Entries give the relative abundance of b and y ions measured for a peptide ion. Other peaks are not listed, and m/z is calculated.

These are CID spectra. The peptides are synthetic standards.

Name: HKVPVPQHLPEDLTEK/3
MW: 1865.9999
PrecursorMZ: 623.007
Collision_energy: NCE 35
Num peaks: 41
183.118 2 b3++
189.105 1 y3++
266.161 10 b2
276.155 2 y2
281.179 1 b5++
303.161 2 y5++
329.705 5 b6++
365.230 12 b3
377.203 5 y3
393.735 6 b7++
416.208 4 y7++
462.264 28 b8++
462.282 28 b4
490.287 16 y4
518.806 71 b9++
541.280 17 y9++
561.351 17 b5
567.333 40 b10++
605.309 63 y10++
605.314 63 y5
631.854 3 b11++
653.836 46 y11++
658.404 19 b6
689.367 18 b12++
703.370 6 y12++
734.357 2 y6
751.896 42 y13++
786.462 9 b7
796.433 6 b14++
801.430 76 y14++
831.409 100 y7
860.954 6 b15++
865.478 16 y15++
923.521 1 b8
944.494 19 y8
1036.605 2 b9
1081.552 7 y9
1133.658 1 b10
1209.611 1 y10
1306.664 3 y11
1405.732 1 y12

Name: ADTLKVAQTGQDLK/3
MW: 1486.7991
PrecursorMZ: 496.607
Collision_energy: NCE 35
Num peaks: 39
147.113 1 y1
187.071 12 b2
188.116 1 y3++
252.145 1 y4++
260.197 32 y2
265.153 1 b5++
280.656 1 y5++
288.119 4 b3
314.687 1 b6++
331.179 8 y6++
350.205 3 b7++
375.224 1 y3
395.209 7 y7++
401.203 2 b4
414.235 12 b8++
430.727 4 y8++
464.759 5 b9++
480.261 4 y9++
493.269 1 b10++
503.282 4 y4
529.298 1 b5
544.309 13 y10++
557.299 1 b11++
560.304 21 y5
600.851 13 y11++
614.812 5 b12++
628.366 2 b6
651.375 100 y12++
661.352 30 y6
671.354 4 b13++
699.404 16 b7
708.888 6 y13++
789.410 1 y7
827.462 3 b8
860.447 1 y8
928.510 1 b9
959.516 1 y9
985.531 1 b10
1228.617 1 b12

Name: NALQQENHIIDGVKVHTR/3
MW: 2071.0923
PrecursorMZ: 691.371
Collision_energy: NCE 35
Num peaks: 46
207.116 1 y3++
276.167 3 y2
299.171 22 b3
320.698 4 y5++
370.232 3 y6++
398.743 54 y7++
413.226 12 y3
427.230 3 b4
456.257 5 y8++
468.220 1 b8++
512.294 22 y4
524.762 4 b9++
555.289 7 b5
569.341 4 y10++
581.304 2 b10++
637.870 15 y11++
638.818 3 b11++
640.389 15 y5
667.328 6 b12++
684.331 1 b6
694.891 1 y12++
716.863 2 b13++
739.457 2 y6
759.413 39 y13++
780.910 3 b14++
796.479 18 y7
798.374 3 b7
823.442 61 y14++
830.444 4 b15++
887.471 100 y15++
898.974 5 b16++
911.506 11 y8
935.433 11 b8
944.013 73 y16++
949.498 2 b17++
979.532 3 y17++
1024.590 7 y9
1048.517 3 b9
1137.674 2 y10
1161.601 2 b10
1274.733 1 y11
1276.628 13 b11
1333.650 1 b12
1388.776 1 y12
1432.718 3 b13
1517.818 1 y13

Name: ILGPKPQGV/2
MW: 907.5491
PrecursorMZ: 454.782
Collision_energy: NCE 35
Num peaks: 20
175.108 6 y2
227.175 33 b2
264.661 1 y5++
284.197 6 b3
303.166 1 y3
303.702 1 b6++
313.187 1 y6++
341.698 6 y7++
367.732 1 b7++
396.242 7 b8++
398.240 4 y8++
400.219 3 y4
509.345 3 b5
528.314 1 y5
606.397 1 b6
625.367 10 y6
682.388 100 y7
734.456 15 b7
791.477 8 b8
795.472 5 y8